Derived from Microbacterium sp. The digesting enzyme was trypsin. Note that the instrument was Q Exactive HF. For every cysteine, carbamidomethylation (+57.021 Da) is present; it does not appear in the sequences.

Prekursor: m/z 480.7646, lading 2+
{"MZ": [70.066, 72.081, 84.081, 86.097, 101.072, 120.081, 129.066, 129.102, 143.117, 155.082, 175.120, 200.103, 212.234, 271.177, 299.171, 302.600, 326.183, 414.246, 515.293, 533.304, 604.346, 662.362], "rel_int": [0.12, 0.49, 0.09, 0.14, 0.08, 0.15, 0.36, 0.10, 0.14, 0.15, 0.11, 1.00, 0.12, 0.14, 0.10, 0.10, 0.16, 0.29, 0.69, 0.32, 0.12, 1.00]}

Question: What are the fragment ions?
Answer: 175.120 (y1 +R), 414.246 (y4 +APA), 515.293 (y5 +T), 662.362 (y6 +F), 129.066 (b2 +GA), 200.103 (b3 +A), 299.171 (b4 +V), 326.183 (y3-NH3), 101.072 (a2), 271.177 (a4), 70.066 (imm P), 72.081 (imm V), 120.081 (imm F)

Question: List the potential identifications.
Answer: GAAVFTAPAR, very strong